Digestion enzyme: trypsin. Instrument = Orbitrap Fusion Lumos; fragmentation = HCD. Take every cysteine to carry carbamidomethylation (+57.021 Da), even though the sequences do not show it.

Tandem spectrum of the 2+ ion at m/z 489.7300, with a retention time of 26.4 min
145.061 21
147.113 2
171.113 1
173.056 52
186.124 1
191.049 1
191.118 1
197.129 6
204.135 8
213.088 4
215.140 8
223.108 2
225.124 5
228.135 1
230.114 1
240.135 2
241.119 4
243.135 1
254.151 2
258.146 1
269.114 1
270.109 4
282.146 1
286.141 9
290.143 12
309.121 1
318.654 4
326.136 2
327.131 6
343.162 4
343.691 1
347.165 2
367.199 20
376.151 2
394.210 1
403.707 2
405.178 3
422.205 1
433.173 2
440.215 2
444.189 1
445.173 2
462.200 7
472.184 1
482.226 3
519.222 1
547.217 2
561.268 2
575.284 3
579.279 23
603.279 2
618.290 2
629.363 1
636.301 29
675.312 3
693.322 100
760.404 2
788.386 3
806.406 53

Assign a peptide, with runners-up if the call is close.
[+43.0058]-ELGGPDYGK [0.90]

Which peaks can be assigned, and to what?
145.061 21 a1
147.113 2 y1
171.113 1 LG internal
173.056 52 b1
186.124 1 y2-H2O
191.049 1 ?
191.118 1 ?
197.129 6 ?
204.135 8 y2
213.088 4 PD internal
215.140 8 ?
223.108 2 ?
225.124 5 ?
228.135 1 LGG internal
230.114 1 ?
240.135 2 ?
241.119 4 ?
243.135 1 ?
254.151 2 ?
258.146 1 a2
269.114 1 ?
270.109 4 GPD internal
282.146 1 ?
286.141 9 b2
290.143 12 y5++
309.121 1 ?
318.654 4 y6++
326.136 2 ?
327.131 6 GGPD internal
343.162 4 b3
343.691 1 ?
347.165 2 y7++
367.199 20 y3
376.151 2 PDY internal
394.210 1 ?
403.707 2 y8++
405.178 3 ?
422.205 1 ?
433.173 2 GPDY internal
440.215 2 ?
444.189 1 ?
445.173 2 ?
462.200 7 ?
472.184 1 ?
482.226 3 y4
519.222 1 ?
547.217 2 ?
561.268 2 y5-H2O
575.284 3 ?
579.279 23 y5
603.279 2 ?
618.290 2 y6-H2O
629.363 1 ?
636.301 29 y6
675.312 3 y7-H2O
693.322 100 y7
760.404 2 ?
788.386 3 ?
806.406 53 y8

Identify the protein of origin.
Pre-mRNA-splicing factor ISY1 homolog (ISY1, Q9ULR0, Homo sapiens), residues 93 to 101 (other genes whose proteins hold it: 2).

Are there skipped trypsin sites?
Missed sites: 0.